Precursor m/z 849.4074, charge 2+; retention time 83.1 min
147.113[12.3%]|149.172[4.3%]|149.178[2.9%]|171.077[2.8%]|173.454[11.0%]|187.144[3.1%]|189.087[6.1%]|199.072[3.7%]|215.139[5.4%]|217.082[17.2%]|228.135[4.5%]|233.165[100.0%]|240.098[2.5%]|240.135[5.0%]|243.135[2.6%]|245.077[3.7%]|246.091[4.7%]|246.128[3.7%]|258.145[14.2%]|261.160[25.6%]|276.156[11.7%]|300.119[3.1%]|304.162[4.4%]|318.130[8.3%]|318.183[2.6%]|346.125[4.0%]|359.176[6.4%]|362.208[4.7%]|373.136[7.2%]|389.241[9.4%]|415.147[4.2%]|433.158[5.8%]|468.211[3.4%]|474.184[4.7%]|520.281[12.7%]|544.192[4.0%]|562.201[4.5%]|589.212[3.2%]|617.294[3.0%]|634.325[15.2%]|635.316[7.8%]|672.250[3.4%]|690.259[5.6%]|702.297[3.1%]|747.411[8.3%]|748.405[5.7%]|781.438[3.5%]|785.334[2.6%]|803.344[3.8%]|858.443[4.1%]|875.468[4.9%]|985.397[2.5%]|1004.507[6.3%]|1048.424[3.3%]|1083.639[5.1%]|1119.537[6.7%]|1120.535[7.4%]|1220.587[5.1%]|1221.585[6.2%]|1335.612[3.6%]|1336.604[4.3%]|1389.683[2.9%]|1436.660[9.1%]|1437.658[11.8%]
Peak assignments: {"y1": 147.113, "y2": 276.156, "y3": 389.241, "y4": 520.281, "y5": 634.325, "y6": 747.411, "y7": 875.468, "y8": 1004.507, "y9": 1119.537, "y10": 1220.587, "y11": 1335.612, "y12": 1436.660, "b2": 261.160, "b3": 362.208, "y2-H2O": 258.145, "y5-NH3": 617.294, "y7-NH3": 858.443, "a2": 233.165, "internal IT-CO": 187.144, "internal TD-CO": 189.087, "internal TD-H2O": 199.072, "internal IT": 215.139, "internal TD": 217.082, "internal IN": 228.135, "internal IE": 243.135, "internal DE": 245.077, "internal NM": 246.091, "internal TDT-H2O": 300.119, "internal TDT": 318.130, "internal TDE": 346.125, "internal INM": 359.176, "internal DEQ": 373.136, "internal TDTD": 433.158, "internal TDEQ": 474.184, "y9 isotope": 1120.535, "y10 isotope": 1221.585, "y11 isotope": 1336.604, "y12 isotope": 1437.658}
Proposed sequence: FITDTDEQINMIEK picked at isotope +1 (90%)
PTMs: none
Calculated monoisotopic mass: 1695.8026 Da
Residues whose order the peaks leave open: F1-I2

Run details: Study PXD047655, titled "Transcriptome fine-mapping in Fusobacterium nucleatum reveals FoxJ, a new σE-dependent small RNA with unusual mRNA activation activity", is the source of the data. This sample is of Fusobacterium nucleatum subsp. nucleatum ATCC 23726 origin. Experimental condition: strain: ATCC 23726; material: cells; genome: NZ_CP028109.1. Protein cleavage by trypsin. Tandem mass spectra were obtained on Orbitrap Fusion by means of HCD fragmentation.